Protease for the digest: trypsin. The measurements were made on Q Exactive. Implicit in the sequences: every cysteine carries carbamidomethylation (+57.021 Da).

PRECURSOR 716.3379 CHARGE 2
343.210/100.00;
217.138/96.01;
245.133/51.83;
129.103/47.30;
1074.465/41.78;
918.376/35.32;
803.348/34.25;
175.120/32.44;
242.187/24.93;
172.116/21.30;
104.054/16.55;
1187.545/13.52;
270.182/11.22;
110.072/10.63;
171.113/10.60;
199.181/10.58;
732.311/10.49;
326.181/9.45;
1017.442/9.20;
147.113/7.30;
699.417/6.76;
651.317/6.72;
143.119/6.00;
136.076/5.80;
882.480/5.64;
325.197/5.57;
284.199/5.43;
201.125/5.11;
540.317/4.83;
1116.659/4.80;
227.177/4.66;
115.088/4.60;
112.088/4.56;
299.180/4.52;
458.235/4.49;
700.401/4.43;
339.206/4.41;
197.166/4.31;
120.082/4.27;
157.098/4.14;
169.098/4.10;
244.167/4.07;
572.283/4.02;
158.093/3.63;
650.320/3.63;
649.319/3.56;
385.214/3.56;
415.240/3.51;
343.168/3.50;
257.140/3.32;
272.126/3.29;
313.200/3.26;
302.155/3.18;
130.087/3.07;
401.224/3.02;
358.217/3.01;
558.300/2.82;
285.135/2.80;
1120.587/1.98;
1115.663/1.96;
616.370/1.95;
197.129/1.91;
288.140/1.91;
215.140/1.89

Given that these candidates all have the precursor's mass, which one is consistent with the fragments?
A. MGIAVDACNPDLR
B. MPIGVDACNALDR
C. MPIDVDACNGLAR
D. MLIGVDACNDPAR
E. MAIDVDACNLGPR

MLIGVDACNDPAR, listed as D.

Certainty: 0.99
Assigned peaks:
104.05  immonium M
112.09  immonium R-NH3
129.10  internal GV-CO
143.12  internal IG-CO
157.10  internal GV
158.09  y1-NH3+
169.10  internal PA
171.11  internal IG
175.12  y1+
199.18  internal LI-CO
217.14  a2+
227.18  internal LI
245.13  b2+
270.18  internal IGV
272.13  internal GVD
284.20  internal LIG
325.20  y3-H2O+
326.18  y3-NH3+
343.21  y3+
358.22  b3+
415.24  b4+
458.24  y4+
572.28  y5+
732.31  y6+
803.35  y7+
918.38  y8+
1017.44  y9+
1074.47  y10+
1187.55  y11+